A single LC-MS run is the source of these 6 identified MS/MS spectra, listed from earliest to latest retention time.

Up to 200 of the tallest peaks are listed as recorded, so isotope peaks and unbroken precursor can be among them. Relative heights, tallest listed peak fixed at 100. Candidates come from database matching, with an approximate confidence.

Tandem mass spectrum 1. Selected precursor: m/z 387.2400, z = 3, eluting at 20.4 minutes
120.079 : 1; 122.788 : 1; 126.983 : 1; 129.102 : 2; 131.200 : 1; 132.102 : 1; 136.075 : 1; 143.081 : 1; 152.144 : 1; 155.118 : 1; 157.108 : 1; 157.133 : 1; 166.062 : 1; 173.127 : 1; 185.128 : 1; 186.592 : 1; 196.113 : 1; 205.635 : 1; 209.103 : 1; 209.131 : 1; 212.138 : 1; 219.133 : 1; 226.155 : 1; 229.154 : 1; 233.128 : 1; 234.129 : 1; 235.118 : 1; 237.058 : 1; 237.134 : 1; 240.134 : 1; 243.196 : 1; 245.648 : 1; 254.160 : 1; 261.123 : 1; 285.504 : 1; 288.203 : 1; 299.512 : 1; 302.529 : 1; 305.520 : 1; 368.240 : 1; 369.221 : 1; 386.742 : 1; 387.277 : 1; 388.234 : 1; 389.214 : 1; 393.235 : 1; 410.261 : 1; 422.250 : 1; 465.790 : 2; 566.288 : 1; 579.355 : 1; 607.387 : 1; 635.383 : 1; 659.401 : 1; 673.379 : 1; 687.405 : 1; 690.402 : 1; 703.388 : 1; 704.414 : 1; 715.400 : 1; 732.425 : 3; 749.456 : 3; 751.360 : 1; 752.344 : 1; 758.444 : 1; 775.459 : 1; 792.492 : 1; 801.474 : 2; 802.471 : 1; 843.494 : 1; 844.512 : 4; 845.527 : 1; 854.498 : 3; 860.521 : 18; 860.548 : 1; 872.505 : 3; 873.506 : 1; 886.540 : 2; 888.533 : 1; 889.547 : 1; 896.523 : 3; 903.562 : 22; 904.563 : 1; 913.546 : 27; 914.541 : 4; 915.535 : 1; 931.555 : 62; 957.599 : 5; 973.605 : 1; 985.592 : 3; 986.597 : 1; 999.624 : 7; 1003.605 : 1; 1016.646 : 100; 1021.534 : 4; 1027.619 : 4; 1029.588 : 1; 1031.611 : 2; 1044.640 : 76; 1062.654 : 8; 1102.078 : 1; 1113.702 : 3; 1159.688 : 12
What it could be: {"RPRPPQKALP": 0.90}
Chemical formula: C52H90N18O12
Calculated mass: 1158.6986 Da
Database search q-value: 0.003
Organism: Homo sapiens
Stretches of unproven order: P4-Q6
Ions assigned: 157.133 int. AL-CO | 185.128 int. AL | 205.635 b3++ | 229.154 y2 | 237.134 b2-NH3 | 245.648 b4-NH3++ | 254.160 b2 | 393.235 b3-NH3 | 410.261 b3 | 422.250 b7-NH3++ | 635.383 int. PPQKAL | 704.414 int. PRPPQK | 715.400 b6-NH3 | 732.425 b6 | 843.494 b7-NH3 | 860.521 b7 | 903.562 a8 | 904.563 a8 isotope | 913.546 b8-H2O | 914.541 b8-H2O isotope | 931.555 b8 | 1003.605 y9 | 1016.646 a9 | 1027.619 b9-NH3 | 1044.640 b9

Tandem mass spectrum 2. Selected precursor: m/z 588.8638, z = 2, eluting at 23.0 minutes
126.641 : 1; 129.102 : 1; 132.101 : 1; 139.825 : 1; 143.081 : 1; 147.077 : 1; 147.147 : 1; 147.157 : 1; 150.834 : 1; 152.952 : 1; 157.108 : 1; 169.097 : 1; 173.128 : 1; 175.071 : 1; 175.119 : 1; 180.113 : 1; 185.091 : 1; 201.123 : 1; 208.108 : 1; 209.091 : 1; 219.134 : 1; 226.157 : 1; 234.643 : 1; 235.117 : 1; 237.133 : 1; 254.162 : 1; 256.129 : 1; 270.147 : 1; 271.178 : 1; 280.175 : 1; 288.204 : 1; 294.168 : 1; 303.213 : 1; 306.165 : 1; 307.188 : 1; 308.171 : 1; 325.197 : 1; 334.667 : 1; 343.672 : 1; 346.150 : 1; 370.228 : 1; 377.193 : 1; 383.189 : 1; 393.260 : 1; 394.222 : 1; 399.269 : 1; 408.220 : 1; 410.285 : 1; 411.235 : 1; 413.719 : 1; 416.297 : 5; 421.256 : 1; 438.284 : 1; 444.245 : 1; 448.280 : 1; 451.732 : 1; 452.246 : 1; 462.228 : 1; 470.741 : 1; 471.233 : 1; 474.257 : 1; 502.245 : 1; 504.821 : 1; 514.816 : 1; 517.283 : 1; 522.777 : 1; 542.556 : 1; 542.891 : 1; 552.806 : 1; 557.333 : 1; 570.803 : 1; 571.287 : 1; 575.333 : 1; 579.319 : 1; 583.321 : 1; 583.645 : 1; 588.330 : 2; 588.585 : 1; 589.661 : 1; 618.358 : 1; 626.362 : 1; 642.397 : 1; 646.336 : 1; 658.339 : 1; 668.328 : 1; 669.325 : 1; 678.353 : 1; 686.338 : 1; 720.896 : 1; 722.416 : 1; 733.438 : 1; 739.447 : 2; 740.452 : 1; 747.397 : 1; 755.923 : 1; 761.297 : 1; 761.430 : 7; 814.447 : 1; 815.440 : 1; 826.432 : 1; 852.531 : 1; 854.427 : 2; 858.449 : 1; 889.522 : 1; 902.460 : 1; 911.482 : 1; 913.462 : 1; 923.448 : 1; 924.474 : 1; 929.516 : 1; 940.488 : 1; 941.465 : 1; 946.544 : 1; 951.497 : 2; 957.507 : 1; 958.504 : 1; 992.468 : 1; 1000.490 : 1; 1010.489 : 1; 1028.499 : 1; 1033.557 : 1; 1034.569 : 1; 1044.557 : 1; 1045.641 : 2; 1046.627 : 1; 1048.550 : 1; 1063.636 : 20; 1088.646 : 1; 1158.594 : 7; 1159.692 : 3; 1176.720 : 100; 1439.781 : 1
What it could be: {"APRIPPEKRI": 0.90}
Chemical formula: C53H93N17O13
Calculated mass: 1175.7139 Da
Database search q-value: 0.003
Organism: Homo sapiens
Stretches of unproven order: A1-P2, P6-E7
Ions assigned: 132.101 y1 | 169.097 b2 | 271.178 y2-NH3 | 288.204 y2 | 307.188 b3-H2O | 308.171 b3-NH3 | 325.197 b3 | 370.228 y6++ | 399.269 y3-NH3 | 410.285 a4 | 416.297 y3 | 421.256 b4-NH3 | 438.284 b4 | 504.821 y8++ | 642.397 y5 | 722.416 y6-NH3 | 733.438 a7 | 739.447 y6 | 740.452 y6 isotope | 761.430 b7 | 852.531 y7 | 889.522 b8 | 1176.720 p

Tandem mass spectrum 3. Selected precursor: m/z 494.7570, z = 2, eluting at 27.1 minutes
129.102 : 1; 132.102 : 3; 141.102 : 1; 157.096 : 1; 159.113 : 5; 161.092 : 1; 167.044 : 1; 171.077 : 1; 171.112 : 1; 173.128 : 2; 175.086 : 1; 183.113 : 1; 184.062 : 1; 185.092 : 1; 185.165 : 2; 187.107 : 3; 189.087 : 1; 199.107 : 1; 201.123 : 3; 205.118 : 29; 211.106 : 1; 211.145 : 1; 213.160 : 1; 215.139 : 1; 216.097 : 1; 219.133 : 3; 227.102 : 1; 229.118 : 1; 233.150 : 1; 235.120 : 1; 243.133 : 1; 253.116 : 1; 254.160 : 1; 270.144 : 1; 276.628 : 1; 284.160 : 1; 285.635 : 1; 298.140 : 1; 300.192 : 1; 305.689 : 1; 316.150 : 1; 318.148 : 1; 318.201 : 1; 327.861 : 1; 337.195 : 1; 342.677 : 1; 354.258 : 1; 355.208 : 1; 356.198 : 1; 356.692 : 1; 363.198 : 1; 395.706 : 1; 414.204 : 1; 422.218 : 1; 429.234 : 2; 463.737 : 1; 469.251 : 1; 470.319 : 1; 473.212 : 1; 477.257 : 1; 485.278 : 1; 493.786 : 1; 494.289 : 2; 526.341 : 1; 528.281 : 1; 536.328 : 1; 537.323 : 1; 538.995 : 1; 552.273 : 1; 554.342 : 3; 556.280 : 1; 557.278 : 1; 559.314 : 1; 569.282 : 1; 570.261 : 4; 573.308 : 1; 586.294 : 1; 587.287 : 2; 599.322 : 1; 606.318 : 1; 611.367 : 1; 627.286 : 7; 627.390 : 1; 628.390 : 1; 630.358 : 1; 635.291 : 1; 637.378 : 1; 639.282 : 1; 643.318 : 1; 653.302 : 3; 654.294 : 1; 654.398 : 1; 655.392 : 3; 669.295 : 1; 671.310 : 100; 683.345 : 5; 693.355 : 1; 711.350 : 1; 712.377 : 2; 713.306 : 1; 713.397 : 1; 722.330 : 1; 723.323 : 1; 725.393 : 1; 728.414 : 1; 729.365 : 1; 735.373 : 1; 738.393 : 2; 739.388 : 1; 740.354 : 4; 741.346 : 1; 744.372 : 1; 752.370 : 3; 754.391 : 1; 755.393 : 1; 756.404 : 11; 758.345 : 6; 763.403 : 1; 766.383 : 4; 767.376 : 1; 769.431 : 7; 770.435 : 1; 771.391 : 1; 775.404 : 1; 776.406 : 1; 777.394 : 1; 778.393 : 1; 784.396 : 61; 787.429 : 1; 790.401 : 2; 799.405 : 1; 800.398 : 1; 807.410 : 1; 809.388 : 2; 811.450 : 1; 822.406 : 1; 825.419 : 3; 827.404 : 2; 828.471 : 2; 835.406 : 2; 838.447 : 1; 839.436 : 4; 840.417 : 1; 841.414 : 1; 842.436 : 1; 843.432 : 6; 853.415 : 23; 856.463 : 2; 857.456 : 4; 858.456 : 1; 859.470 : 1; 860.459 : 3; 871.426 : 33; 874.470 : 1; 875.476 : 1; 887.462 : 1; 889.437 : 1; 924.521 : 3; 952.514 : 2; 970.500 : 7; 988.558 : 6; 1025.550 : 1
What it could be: {"TPRGGSDLSV": 0.99}
Chemical formula: C40H69N13O16
Calculated mass: 987.4985 Da
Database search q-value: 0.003
Organism: Homo sapiens
Stretches of unproven order: none
Ions assigned: 171.112 a2 | 173.128 int. LS-CO | 183.113 int. LS-H2O | 187.107 y2-H2O | 199.107 b2 | 201.123 int. LS | 205.118 y2 | 229.118 int. DL | 254.160 int. PR | 298.140 int. SDL-H2O | 300.192 y3-H2O | 316.150 int. SDL | 318.201 y3 | 337.195 b3-H2O | 355.208 b3 | 395.706 y8++ | 469.251 b5 | 556.280 b6 | 570.261 int. PRGGSD | 643.318 a7 | 653.302 b7-H2O | 671.310 b7 | 756.404 a8 | 766.383 b8-H2O | 784.396 b8 | 790.401 y8 | 843.432 a9 | 853.415 b9-H2O | 871.426 b9 | 887.462 y9

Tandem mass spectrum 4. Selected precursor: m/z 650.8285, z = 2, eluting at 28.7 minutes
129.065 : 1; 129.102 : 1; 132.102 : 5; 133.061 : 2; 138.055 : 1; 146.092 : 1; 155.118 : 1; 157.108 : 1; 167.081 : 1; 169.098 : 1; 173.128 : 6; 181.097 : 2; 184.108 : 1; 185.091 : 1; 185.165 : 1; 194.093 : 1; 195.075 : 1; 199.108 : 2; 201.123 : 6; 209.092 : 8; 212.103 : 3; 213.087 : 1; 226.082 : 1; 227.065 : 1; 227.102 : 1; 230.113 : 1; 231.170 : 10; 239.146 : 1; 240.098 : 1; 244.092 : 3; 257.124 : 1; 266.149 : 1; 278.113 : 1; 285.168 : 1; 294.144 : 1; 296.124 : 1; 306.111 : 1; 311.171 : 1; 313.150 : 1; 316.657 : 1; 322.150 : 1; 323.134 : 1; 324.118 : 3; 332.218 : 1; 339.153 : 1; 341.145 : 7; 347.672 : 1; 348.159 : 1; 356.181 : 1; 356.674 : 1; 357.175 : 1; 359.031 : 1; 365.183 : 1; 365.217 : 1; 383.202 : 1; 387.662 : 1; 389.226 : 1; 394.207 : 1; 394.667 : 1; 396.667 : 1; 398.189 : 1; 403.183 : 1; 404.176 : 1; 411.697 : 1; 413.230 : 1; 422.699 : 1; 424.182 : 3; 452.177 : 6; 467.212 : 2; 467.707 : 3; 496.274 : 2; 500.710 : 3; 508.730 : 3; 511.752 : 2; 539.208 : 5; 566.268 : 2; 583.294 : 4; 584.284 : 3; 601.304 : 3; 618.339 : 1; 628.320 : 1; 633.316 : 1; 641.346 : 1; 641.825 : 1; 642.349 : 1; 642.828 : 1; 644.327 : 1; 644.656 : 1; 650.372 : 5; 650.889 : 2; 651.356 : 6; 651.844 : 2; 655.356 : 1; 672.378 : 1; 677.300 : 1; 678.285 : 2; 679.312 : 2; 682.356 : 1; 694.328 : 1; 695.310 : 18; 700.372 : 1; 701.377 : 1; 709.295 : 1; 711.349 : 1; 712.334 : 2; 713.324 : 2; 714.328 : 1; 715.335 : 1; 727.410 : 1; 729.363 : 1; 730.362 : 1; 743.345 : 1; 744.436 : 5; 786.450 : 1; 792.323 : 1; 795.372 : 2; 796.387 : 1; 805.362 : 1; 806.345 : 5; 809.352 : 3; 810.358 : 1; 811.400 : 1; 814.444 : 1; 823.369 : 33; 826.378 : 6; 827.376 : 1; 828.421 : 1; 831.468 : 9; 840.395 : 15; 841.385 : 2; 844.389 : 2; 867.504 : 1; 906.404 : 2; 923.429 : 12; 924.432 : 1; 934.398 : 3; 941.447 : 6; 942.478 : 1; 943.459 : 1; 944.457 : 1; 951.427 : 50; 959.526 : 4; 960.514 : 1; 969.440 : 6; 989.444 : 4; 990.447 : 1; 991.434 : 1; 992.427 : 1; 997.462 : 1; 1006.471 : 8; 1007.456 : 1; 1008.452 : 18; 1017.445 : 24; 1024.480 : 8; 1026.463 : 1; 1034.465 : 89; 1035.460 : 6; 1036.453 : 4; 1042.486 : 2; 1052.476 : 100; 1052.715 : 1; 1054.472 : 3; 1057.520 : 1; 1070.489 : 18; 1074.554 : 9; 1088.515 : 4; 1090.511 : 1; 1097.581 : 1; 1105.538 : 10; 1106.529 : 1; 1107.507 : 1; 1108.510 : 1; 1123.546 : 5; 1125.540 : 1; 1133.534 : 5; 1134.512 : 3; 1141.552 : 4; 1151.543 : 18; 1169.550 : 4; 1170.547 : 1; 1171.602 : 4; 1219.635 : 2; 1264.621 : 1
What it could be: {"EPDQSRQQTVL": 0.99}
Chemical formula: C53H89N17O21
Calculated mass: 1299.6419 Da
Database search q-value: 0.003
Organism: Homo sapiens
Stretches of unproven order: none
Ions assigned: 132.102 y1 | 173.128 int. TV-CO | 185.091 int. PD-CO | 199.108 a2 | 201.123 int. TV | 209.092 b2-H2O | 212.103 int. QT-H2O | 213.087 int. PD | 227.102 b2 | 230.113 int. QT | 231.170 y2 | 244.092 int. DQ | 257.124 int. QQ | 285.168 int. RQ | 324.118 b3-H2O | 332.218 y3 | 341.145 int. PDQ | 348.159 b6-H2O++ | 452.177 b4-H2O | 539.208 b5-H2O | 641.825 p-H2O++ | 695.310 b6-H2O | 712.334 int. PDQSRQ | 713.324 b6 | 714.328 b6 isotope | 727.410 y6-NH3 | 744.436 y6 | 814.444 y7-NH3 | 823.369 b7-H2O | 831.468 y7 | 841.385 b7 | 941.447 a8 | 951.427 b8-H2O | 959.526 y8 | 969.440 b8 | 1042.486 a9 | 1052.476 b9-H2O | 1057.520 y9-NH3 | 1070.489 b9 | 1074.554 y9 | 1141.552 a10 | 1151.543 b10-H2O | 1169.550 b10 | 1170.547 b10 isotope | 1171.602 y10

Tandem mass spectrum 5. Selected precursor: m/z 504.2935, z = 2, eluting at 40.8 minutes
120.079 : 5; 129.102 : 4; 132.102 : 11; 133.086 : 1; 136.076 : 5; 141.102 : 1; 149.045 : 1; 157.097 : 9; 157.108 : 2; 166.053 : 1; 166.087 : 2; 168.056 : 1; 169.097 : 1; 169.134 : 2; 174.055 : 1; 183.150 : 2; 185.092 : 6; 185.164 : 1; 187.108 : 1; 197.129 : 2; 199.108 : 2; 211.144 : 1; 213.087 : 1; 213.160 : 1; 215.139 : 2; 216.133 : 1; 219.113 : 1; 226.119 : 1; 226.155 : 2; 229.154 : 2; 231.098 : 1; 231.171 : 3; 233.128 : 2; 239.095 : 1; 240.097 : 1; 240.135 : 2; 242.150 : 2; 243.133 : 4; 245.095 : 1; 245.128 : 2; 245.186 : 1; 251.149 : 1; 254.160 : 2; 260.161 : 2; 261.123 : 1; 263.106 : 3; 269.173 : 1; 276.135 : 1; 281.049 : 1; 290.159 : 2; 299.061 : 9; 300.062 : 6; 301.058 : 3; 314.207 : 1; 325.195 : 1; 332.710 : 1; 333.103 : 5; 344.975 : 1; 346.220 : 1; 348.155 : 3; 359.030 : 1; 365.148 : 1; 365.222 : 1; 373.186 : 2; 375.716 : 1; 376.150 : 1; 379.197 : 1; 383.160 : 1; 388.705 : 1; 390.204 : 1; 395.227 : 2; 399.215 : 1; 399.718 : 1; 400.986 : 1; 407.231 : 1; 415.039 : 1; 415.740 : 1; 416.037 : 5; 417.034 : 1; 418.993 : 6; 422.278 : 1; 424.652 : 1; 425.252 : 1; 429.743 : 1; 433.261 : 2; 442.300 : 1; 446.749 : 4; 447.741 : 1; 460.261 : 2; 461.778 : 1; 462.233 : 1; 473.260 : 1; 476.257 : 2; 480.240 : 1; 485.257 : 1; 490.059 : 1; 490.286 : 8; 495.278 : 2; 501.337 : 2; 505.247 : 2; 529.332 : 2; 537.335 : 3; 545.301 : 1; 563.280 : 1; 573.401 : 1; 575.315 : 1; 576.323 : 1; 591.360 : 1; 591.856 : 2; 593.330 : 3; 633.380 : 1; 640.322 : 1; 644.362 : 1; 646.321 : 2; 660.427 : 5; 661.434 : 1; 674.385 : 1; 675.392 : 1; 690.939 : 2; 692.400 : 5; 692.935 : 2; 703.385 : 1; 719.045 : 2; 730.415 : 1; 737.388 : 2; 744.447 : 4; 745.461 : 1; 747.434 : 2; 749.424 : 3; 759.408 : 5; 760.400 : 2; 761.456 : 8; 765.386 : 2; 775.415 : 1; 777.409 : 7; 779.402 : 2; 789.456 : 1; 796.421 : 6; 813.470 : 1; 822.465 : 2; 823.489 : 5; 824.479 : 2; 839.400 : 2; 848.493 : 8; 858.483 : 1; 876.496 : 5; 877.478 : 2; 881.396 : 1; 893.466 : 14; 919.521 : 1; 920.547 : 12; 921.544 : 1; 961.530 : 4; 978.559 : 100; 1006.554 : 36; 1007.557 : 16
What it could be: {"SPYSKTLVL": 0.99}
Chemical formula: C47H78N10O14
Calculated mass: 1006.5699 Da
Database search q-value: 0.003
Organism: Homo sapiens
Stretches of unproven order: T6-L7
Ions assigned: 132.102 y1 | 136.076 imm Y | 157.097 a2 | 185.092 b2 | 213.160 y2-H2O | 231.171 y2 | 314.207 int. TLV | 348.155 b3 | 379.197 int. YSK | 429.743 b8-H2O++ | 442.300 int. KTLV | 495.278 p-H2O++ | 563.280 b5 | 573.401 y5 | 646.321 b6-H2O | 660.427 y6 | 661.434 y6 isotope | 759.408 b7-H2O | 760.400 b7-NH3 | 777.409 b7 | 823.489 y7 | 848.493 a8 | 858.483 b8-H2O | 876.496 b8 | 920.547 y8 | 921.544 y8 isotope

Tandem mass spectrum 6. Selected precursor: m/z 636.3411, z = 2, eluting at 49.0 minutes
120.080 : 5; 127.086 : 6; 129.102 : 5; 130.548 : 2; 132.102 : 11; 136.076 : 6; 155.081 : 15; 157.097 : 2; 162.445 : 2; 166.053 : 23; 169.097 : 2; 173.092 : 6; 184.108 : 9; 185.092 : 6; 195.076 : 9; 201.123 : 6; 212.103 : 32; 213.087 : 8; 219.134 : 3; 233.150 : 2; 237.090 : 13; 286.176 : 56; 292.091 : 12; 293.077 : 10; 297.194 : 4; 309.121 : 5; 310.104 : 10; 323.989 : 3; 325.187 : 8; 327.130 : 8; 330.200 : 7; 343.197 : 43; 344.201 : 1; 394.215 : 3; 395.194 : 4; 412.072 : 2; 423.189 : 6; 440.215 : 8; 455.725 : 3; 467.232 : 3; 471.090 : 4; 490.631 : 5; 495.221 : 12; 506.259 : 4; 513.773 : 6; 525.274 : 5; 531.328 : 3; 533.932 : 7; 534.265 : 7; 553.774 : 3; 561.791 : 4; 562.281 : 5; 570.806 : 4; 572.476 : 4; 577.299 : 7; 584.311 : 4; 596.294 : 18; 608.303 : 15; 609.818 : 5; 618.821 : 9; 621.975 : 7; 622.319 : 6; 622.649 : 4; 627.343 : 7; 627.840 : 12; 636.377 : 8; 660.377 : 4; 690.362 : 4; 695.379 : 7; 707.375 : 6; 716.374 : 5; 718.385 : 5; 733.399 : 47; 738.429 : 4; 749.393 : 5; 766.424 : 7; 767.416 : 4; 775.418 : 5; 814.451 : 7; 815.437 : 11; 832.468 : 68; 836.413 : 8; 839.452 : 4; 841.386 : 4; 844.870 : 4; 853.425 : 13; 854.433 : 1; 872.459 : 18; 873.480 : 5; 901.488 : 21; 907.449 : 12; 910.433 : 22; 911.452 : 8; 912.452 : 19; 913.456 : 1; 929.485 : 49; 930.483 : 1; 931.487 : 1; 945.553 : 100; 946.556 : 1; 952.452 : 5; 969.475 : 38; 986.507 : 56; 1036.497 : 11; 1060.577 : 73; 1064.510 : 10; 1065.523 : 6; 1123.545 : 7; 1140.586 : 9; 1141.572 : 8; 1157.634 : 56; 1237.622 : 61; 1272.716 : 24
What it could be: {"NPDLVRAYGPGL": 0.99}
Chemical formula: C57H90N16O17
Calculated mass: 1270.6670 Da
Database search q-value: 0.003
Organism: Homo sapiens
Stretches of unproven order: P10-G11
Ions assigned: 127.086 int. GP-CO | 132.102 y1 | 136.076 imm Y | 155.081 int. GP | 184.108 a2 | 185.092 int. PD-CO | 195.076 b2-NH3 | 212.103 b2 | 213.087 int. PD | 286.176 y3 | 309.121 b3-H2O | 310.104 b3-NH3 | 325.187 y4-H2O | 327.130 b3 | 343.197 y4 | 344.201 y4 isotope | 423.189 b4-NH3 | 440.215 b4 | 506.259 y5 | 561.791 b11-H2O++ | 562.281 b11-NH3++ | 570.806 y11-NH3++ | 577.299 y6 | 695.379 b6 | 716.374 y7-NH3 | 733.399 y7 | 738.429 a7 | 749.393 b7-NH3 | 766.424 b7 | 815.437 y8-NH3 | 832.468 y8 | 901.488 a8 | 912.452 b8-NH3 | 913.456 b8-NH3 isotope | 929.485 b8 | 930.483 b8 isotope | 945.553 y9 | 946.556 y9 isotope | 969.475 b9-NH3 | 986.507 b9 | 1060.577 y10 | 1123.545 b11-NH3 | 1140.586 b11 | 1157.634 y11

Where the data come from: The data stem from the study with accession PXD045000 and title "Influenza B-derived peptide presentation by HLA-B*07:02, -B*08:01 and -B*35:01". Species: Homo sapiens. Cryomilled cell lysis, HLA-I immunoaffinity purification with W6/32, acid elution, RP-HPLC fractionation pooled into 9 pools, iRT peptides spiked; DDA LC-MS/MS on Q Exactive Plus. Experimental condition: strain: C1R.B*07:02; material: B-lymphoblastoid cells; genotype: transfected with HLA-B*07:02; treatment: uninfected; extract: HLA class I peptides immunopurified with W6/32 antibody; fraction: pool 9. Proteolytic digestion was not part of the sample preparation.